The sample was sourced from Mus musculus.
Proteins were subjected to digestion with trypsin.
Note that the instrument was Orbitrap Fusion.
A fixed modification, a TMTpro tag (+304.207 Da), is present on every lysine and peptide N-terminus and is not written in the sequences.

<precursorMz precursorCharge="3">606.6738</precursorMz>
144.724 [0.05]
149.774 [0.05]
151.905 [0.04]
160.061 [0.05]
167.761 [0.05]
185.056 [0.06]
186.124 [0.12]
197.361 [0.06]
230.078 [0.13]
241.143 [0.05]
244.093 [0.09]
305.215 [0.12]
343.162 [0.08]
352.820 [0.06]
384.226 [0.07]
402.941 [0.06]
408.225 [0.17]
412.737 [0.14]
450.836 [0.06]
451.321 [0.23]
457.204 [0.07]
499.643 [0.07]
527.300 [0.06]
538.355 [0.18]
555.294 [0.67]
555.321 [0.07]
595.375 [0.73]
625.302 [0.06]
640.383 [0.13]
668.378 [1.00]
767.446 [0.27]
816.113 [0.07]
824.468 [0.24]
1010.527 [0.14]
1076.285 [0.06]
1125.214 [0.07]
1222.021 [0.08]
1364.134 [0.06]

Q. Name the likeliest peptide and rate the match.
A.
1) CFIVGADNVGSK [almost certain, 99%]

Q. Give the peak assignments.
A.
- internal DN, 230.078
- internal GAD, 244.093
- whole tag, 305.215
- internal VGAD, 343.162
- b1, 408.225
- y1, 451.321
- a2, 527.300
- y2, 538.355
- b2, 555.294
- y3, 595.375
- a3, 640.383
- b3, 668.378
- b4, 767.446
- b5, 824.468
- b7, 1010.527

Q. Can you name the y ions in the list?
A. y1, y2 and y3.

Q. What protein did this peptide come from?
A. Large ribosomal subunit protein uL10 (Rplp0, P14869), residues 27 to 38.